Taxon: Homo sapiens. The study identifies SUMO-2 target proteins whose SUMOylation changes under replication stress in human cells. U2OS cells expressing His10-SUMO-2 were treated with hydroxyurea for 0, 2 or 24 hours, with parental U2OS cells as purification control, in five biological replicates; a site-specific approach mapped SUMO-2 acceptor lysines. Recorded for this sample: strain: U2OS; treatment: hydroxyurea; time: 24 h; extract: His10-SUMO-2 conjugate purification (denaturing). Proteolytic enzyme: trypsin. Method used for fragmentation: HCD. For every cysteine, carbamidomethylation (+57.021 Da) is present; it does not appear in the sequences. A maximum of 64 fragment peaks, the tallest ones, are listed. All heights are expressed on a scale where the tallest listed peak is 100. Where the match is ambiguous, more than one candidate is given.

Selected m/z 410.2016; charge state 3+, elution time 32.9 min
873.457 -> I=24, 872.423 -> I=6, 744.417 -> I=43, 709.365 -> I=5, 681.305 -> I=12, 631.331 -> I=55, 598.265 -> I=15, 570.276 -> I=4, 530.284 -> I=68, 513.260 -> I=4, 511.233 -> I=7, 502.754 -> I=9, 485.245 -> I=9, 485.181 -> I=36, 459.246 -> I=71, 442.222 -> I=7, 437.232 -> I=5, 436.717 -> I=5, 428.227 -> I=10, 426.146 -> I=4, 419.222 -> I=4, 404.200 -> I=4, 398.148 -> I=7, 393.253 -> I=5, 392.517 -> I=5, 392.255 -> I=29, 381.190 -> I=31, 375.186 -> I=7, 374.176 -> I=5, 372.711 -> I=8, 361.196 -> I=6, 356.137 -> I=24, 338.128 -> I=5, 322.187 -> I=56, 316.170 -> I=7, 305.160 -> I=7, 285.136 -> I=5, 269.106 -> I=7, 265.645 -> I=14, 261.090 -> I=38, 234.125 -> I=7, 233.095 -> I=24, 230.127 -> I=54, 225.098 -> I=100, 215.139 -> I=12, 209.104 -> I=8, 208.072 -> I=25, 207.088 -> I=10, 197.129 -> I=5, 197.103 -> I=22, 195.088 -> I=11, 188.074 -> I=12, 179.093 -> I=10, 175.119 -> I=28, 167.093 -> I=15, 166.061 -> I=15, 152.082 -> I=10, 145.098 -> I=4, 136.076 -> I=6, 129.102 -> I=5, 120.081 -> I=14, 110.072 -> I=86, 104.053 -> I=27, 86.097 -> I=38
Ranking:
1. SHMELTAHFR (confidence 0.99)
PTMs: none; Molecular formula: C53H81N17O15S; Intensity explained: 83%; Cleavages seen: 9 of 9; Protein: E3 SUMO-protein ligase ZNF451 (ZNF451, Q9Y4E5); Species: Homo sapiens; Order not fixed by the main ion series: none
Labelled peaks:
86.097 imm L/I
104.053 imm M
110.072 imm H
120.081 imm F
175.119 y1
197.103 a2
197.129 internal LT-H2O
207.088 b2-H2O
209.104 internal AH
215.139 internal LT
225.098 b2
230.127 y3^2+
233.095 internal ME-CO
261.090 internal ME
265.645 y4^2+
269.106 internal HM
285.136 internal HF
305.160 y2-NH3
316.170 y5^2+
322.187 y2
338.128 b3-H2O
356.137 b3
372.711 y6^2+
374.176 internal MEL
381.190 y9^3+
398.148 internal HME
404.200 prec-H2O^3+
428.227 y7-H2O^2+
437.232 y7^2+
442.222 y3-NH3
459.246 y3
485.181 b4
502.754 y8^2+
511.233 internal HMEL
513.260 y4-NH3
530.284 y4
598.265 b5
631.331 y5
681.305 b6-H2O
744.417 y6
873.457 y7